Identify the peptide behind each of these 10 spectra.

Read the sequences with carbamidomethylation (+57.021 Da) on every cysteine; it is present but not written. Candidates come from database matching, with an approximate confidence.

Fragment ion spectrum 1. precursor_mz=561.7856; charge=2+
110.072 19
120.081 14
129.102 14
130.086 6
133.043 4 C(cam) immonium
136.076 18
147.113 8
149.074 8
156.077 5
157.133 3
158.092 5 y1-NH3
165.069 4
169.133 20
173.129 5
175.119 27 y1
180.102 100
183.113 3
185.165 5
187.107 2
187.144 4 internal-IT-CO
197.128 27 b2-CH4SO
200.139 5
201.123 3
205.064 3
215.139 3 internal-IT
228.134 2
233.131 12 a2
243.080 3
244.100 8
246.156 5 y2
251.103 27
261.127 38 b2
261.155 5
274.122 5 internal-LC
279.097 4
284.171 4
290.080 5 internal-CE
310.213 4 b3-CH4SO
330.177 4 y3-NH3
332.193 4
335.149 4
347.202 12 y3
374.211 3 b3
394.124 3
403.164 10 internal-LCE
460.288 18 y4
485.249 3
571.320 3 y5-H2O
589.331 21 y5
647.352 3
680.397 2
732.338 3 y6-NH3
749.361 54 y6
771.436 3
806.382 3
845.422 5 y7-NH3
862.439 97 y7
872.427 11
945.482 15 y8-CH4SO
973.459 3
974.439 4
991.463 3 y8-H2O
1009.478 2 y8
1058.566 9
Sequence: LM(ox)LCEITAR (0.99)
Bonds covered: 8 of 8
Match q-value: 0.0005
Neutral mass: 1121.557 Da

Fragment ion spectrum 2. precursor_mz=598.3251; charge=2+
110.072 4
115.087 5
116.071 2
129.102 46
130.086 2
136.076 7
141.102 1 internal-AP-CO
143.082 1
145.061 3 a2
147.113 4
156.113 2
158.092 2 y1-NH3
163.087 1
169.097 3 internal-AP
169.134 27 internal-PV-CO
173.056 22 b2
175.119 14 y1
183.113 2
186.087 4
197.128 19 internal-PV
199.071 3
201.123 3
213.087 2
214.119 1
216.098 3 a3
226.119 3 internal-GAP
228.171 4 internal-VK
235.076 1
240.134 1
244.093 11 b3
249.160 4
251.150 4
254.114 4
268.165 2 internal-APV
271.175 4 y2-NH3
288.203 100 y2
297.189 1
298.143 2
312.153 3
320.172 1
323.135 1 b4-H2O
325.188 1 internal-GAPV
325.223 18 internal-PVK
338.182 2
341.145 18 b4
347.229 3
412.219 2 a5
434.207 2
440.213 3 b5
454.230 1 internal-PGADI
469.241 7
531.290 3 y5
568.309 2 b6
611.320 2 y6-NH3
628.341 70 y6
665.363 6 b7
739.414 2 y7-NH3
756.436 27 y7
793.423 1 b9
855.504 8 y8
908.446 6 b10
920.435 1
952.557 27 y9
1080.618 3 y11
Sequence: DGAPVKPGADIR (0.99)
Bonds covered: 10 of 11
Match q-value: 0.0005
Neutral mass: 1194.636 Da

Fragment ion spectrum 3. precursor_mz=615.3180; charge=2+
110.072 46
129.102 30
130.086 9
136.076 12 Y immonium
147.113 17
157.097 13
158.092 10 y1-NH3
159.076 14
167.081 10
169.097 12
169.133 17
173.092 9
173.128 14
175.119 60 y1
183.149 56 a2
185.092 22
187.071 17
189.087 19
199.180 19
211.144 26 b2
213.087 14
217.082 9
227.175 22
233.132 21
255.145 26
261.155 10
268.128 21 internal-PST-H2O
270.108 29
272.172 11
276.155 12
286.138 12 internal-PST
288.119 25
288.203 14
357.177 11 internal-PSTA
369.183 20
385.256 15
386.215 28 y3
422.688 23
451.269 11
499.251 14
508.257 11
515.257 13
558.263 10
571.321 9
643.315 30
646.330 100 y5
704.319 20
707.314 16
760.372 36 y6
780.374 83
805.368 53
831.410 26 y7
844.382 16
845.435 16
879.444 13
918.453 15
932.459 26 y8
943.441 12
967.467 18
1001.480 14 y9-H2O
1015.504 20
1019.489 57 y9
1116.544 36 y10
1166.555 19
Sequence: IPSTANPYPNR (0.98)
Bonds covered: 8 of 10
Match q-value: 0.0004
Neutral mass: 1228.621 Da

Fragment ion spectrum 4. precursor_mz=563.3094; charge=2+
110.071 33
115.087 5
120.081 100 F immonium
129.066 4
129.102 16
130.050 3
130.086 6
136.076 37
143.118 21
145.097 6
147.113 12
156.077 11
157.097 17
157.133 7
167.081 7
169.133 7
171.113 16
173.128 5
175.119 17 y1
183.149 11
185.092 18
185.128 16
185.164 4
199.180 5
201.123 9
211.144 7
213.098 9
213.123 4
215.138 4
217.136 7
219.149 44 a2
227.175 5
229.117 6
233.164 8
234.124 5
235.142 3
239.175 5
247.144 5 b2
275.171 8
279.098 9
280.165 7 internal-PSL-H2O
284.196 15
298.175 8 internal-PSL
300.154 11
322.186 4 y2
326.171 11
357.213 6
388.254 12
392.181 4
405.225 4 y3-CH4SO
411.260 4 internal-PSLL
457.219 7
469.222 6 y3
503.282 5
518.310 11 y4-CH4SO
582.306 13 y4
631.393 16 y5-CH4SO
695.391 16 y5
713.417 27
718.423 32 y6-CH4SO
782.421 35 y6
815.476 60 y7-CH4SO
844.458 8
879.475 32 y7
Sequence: FVPSLLM(ox)FR (0.99)
Bonds covered: 7 of 8
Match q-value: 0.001
Neutral mass: 1124.604 Da

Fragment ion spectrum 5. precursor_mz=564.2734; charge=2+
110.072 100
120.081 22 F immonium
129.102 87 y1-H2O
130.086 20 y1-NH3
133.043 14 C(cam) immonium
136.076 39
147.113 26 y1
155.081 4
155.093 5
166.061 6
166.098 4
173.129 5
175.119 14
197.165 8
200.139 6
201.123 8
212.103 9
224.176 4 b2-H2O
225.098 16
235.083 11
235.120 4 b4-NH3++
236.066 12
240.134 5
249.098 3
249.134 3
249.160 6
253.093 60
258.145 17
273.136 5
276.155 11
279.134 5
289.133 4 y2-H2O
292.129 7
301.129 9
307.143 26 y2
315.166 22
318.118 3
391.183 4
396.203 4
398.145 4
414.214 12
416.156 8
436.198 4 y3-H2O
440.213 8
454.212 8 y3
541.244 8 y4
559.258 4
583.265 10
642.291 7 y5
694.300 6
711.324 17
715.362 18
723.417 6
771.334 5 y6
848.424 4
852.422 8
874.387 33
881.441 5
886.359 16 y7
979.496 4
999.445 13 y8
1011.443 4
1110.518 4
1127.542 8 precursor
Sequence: KLDETSFCK (0.99)
Bonds covered: 8 of 8
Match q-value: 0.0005
Protein match: phosphoinositide 5-phosphatase (LOC118273109, A0A2H1VXR7)
Position in protein: 559-567
Neutral mass: 1126.532 Da

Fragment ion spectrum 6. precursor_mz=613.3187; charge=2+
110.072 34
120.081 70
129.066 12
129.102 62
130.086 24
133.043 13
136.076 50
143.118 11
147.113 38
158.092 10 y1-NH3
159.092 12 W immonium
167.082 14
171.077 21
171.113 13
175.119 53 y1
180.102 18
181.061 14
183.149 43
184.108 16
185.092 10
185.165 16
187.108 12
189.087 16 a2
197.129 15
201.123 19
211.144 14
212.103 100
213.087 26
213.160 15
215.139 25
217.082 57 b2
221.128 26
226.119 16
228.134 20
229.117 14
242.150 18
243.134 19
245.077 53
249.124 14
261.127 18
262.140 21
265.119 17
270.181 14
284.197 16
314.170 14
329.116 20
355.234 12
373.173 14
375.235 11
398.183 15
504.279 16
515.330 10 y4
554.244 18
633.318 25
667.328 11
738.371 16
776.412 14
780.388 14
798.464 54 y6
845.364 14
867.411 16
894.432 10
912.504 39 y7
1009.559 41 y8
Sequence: TDPNWPQIVR (0.99)
Bonds covered: 5 of 9
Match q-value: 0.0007
Neutral mass: 1224.623 Da

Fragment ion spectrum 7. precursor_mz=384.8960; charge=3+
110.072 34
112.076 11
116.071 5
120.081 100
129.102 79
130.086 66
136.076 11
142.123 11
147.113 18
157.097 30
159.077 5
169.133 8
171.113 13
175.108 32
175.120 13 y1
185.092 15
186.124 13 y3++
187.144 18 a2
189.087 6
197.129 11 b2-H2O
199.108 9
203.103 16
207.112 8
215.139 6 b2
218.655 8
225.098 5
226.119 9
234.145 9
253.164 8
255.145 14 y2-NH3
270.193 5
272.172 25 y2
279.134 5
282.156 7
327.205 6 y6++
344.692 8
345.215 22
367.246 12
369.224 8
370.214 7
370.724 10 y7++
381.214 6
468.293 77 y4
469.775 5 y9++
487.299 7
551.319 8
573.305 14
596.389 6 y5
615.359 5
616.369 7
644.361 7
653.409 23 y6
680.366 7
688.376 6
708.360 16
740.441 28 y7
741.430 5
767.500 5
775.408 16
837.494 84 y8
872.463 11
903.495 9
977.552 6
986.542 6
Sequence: ITTPSGKPVPR (0.99)
Bonds covered: 9 of 10
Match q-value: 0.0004
Neutral mass: 1151.666 Da

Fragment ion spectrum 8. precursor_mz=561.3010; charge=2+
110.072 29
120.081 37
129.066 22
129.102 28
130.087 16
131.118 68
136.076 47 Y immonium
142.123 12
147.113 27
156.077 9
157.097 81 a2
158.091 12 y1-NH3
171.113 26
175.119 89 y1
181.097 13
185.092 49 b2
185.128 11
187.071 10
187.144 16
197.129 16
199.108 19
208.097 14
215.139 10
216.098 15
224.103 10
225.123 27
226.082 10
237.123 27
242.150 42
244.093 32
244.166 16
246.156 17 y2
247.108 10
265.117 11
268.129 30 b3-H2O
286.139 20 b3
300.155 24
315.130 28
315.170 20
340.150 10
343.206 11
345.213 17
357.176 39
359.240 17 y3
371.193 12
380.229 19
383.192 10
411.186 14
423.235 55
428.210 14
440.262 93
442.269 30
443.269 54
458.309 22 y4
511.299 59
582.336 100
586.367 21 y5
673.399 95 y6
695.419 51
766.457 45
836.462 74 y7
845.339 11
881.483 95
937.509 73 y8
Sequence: SPTYSQVIAR (0.99)
Bonds covered: 8 of 9
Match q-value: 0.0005
Neutral mass: 1120.587 Da

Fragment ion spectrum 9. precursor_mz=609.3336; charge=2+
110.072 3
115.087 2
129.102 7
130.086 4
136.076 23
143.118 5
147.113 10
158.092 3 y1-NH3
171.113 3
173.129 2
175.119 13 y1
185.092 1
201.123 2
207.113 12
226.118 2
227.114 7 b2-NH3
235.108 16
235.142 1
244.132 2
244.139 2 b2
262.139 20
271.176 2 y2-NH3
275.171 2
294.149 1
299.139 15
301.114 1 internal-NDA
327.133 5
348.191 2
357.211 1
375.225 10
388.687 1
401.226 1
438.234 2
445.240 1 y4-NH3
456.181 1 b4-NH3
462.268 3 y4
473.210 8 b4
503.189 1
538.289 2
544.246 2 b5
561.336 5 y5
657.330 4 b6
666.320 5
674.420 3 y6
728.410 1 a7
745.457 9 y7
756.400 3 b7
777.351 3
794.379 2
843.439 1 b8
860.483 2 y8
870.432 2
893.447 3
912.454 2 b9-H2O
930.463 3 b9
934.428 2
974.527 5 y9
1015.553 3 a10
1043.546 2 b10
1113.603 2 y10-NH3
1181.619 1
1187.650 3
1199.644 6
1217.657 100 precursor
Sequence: SRNDAIVSSLR (0.99)
Bonds covered: 9 of 10
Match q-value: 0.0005
Neutral mass: 1216.653 Da

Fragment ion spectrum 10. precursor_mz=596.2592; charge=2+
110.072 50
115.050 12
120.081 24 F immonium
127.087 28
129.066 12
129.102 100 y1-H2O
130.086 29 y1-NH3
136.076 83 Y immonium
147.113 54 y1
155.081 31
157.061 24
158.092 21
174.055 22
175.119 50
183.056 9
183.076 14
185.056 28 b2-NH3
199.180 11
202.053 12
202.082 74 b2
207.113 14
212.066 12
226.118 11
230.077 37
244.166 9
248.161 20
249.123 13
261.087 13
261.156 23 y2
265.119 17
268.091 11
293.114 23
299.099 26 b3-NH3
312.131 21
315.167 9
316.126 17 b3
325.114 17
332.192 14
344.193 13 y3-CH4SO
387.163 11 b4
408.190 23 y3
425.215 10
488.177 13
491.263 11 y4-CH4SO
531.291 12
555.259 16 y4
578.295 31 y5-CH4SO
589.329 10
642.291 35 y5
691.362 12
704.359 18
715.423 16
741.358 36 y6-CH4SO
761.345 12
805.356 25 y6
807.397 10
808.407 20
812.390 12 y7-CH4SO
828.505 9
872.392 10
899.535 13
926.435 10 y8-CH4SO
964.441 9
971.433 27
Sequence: SNNAYSFM(ox)NK (0.99)
Bonds covered: 8 of 9
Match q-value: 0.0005
Neutral mass: 1190.504 Da

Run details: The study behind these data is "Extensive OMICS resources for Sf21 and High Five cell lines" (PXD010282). The study's record names Spodoptera frugiperda and Trichoplusia ni. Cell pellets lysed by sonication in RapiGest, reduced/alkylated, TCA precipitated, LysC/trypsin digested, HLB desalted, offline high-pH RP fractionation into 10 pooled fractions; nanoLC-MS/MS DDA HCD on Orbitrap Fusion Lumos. For digestion, trypsin was used. The peak lists were processed by MaxQuant, which moves fragments of known charge to their 1+ m/z.